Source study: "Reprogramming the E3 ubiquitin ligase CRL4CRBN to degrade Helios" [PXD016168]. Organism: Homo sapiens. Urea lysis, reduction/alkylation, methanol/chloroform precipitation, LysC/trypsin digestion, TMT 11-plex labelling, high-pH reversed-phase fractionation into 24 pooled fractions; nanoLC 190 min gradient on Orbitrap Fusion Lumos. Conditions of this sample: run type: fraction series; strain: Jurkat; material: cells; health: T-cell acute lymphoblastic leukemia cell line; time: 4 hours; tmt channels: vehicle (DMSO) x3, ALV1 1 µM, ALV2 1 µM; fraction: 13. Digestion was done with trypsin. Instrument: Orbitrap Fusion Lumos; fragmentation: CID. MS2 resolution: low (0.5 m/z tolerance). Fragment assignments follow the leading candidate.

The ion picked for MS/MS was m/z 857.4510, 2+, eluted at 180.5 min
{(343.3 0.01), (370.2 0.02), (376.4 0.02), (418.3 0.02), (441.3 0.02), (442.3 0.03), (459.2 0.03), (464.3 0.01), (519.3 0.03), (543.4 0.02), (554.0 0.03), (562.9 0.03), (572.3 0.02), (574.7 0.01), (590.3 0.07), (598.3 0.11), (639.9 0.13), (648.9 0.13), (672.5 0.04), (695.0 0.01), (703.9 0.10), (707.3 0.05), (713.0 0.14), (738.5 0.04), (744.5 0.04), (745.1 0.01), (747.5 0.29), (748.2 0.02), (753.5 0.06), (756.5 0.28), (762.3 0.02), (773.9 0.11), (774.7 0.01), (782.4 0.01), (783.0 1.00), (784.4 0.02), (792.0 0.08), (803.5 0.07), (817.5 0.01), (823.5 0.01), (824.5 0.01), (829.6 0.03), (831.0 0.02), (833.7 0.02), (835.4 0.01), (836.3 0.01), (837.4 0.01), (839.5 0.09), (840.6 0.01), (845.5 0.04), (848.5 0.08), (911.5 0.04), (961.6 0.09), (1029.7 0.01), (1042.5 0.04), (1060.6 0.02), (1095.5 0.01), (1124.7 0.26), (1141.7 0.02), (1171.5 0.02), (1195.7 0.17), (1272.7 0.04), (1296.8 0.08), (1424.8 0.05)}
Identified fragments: b8 at 1124.7, b9 at 1195.7, b7 at 961.6, b10 at 1296.8, p-H2O 2+ at 848.5, b5 at 803.5, y6 at 590.3, y7 at 753.5, b11 at 1424.8, y9 at 911.5, y12 at 1272.7, b4 at 672.5, y10 at 1042.5, y5 at 519.3, b2 at 442.3, y11 at 1171.5, b3 at 543.4, y4 at 418.3
Candidate: [+229.1629]-LVTEMGTYATQSAL (prob. 99%)
Molecular formula: C72[13C]4H125N16[15N]O25S
Monoisotopic mass: 1712.8858 Da
Precursor error: +1.0 ppm
Bonds covered: 9 of 13
Source protein: Coatomer subunit beta (COPB1, P53618)
Species: Homo sapiens
Measured neutral mass: 1712.887 Da
Termini: one end was not made by the enzyme
Order not fixed by the main ion series: L1-V2, G6-T7, S12-L14